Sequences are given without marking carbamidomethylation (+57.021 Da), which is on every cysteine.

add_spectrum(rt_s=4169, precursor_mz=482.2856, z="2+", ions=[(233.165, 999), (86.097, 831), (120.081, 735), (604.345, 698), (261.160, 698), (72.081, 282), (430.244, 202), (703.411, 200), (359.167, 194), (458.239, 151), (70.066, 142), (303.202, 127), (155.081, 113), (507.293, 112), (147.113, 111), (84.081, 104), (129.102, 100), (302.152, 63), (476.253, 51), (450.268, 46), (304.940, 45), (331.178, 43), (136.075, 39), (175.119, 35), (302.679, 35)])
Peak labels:
- P immonium, 70.066
- V immonium, 72.081
- K-NH3 immonium, 84.081
- L/I immonium, 86.097
- F immonium, 120.081
- y1-H2O, 129.102
- y1, 147.113
- internal PG, 155.081
- a2, 233.165
- b2, 261.160
- internal PGF, 302.152
- y6 2+, 302.679
- y3, 303.202
- y4, 450.268
- internal PGFGV, 458.239
- y5, 507.293
- y6, 604.345
- y7, 703.411
Best candidate: LFVPGFGVK (very strong, 99%)
PTMs: none
Formula: C49H74N10O10
Matched intensity: 90%
Cleavages seen: 6 of 8
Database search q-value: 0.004
Residues whose order the peaks leave open: L1-F2, G7-V8

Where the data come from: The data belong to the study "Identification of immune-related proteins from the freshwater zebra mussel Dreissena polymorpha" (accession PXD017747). Sample source (organism): Dreissena polymorpha. Cleaved with trypsin. Acquired on Q Exactive HF.